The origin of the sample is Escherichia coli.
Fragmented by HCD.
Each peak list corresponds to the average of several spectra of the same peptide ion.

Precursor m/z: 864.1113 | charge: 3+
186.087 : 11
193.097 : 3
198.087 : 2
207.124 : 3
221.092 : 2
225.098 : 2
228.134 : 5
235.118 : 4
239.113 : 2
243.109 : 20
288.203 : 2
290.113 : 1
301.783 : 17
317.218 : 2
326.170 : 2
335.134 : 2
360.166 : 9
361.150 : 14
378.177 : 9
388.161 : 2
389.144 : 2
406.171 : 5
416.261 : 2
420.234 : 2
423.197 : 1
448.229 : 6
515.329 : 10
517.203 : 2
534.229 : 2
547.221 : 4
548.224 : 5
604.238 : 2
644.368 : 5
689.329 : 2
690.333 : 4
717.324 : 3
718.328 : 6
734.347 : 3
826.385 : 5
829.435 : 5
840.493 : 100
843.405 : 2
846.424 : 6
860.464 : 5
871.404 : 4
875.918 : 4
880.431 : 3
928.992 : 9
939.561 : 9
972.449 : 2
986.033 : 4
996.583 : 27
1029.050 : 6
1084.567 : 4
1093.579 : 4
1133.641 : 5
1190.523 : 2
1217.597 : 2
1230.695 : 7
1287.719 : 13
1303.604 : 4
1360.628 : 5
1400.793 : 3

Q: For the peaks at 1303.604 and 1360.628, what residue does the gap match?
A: The match is glycine (G): gap 57.024, residue mass 57.021.

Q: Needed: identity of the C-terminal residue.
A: Residue: arginine (R).

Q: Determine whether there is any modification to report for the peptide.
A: No.

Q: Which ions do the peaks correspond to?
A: 288.20 [y2 +IR]; 416.26 [y3 +Q]; 515.33 [y4 +V]; 644.37 [y5 +E]; 840.49 [y7 +PV]; 939.56 [y8 +V]; 996.58 [y9 +G]; 1133.64 [y10 +H]; 1230.70 [y11 +P]; 1287.72 [y12 +G]; 1400.79 [y13 +I]; 860.46 [y16^2 +TSM]; 928.99 [y17^2 +H]; 1029.05 [y19^2 +SL]; 186.09 [b2 +AN]; 243.11 [b3 +G]; 406.17 [b4 +Y]; 534.23 [b5 +Q]; 734.35 [b7 +SL]; 871.40 [b8 +H]; 972.45 [b9 +T]; 1190.52 [b11 +SM]; 1303.60 [b12 +I]; 1360.63 [b13 +G]; 826.39 [b16^2 +PHG]; 875.92 [b17^2 +V]; 1084.57 [y20-17^2]; 225.10 [b3-18]; 388.16 [b4-18]; 389.14 [b4-17]; 517.20 [b5-17]; 604.24 [b6-17]; 717.32 [b7-17]; 378.18 [a4]; 843.41 [a8]; 193.10 [internal GY-28]; 207.12 [internal PH-28]; 221.09 [internal GY]; 228.13 [internal VQ]; 235.12 [internal PH]; 239.11 [internal HT]; 326.17 [internal PVE]; 335.13 [internal NGY]

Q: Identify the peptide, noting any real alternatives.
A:
1) ANGYQSLHTSMIGPHGVPVEVQIR (prob. 99%)

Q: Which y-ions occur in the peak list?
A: y2, y3, y4, y5, y7, y8, y9, y10, y11, y12, y13, y16, y17 and y19.

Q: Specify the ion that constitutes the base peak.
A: Identity of m/z 840.493: y7 - the last 7 residues (PVEVQIR), charge 1+.